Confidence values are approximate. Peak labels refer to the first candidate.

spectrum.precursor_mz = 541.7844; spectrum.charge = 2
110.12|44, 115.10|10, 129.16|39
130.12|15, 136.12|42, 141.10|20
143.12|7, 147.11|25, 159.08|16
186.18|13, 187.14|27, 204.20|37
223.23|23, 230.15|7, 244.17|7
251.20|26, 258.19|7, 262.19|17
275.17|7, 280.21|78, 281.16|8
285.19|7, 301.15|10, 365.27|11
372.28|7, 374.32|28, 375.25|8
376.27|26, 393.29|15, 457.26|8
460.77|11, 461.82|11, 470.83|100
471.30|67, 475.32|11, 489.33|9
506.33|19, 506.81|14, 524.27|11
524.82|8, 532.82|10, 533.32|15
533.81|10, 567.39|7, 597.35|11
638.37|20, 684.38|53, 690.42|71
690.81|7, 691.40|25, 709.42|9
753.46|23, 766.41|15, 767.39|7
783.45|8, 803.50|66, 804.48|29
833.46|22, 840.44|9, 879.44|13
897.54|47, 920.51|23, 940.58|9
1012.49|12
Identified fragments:
147.11: y1 +K
204.20: y2 +G
374.32: y4 +GL
489.33: y5 +D
690.42: y7 +SN
803.50: y8 +L
940.58: y9 +H
470.83: y9^2
506.33: y10^2 +A
143.12: b2 +AA
280.21: b3 +H
393.29: b4 +L
709.42: b7 +SND
766.41: b8 +G
879.44: b9 +L
129.16: y1-18
186.18: y2-18
187.14: y2-17
262.19: b3-18
115.10: a2
365.27: a4
532.82: prec-18^2
110.12: Imm-H
767.39: b8 iso1
804.48: y8 iso1
Leading candidate: AAHLSNDGLGK
Confidence in the match: 99%
Error: +2.4 ppm
Matched intensity: 51%
Cleavages seen: 9 of 10
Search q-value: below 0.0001
Neutral mass: 1081.554 Da
Stretches of unproven order: S5-N6

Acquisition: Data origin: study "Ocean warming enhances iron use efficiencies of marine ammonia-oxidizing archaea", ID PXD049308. Species sampled: Nitrosopumilus maritimus SCM1. Sample details: strain: SCM1; material: whole cells; medium: trace metal clean medium with 1 mM ammonia. The protease used was trypsin. Instrument of acquisition: Orbitrap Fusion. Low-resolution MS/MS; allow 0.5 m/z on fragment masses.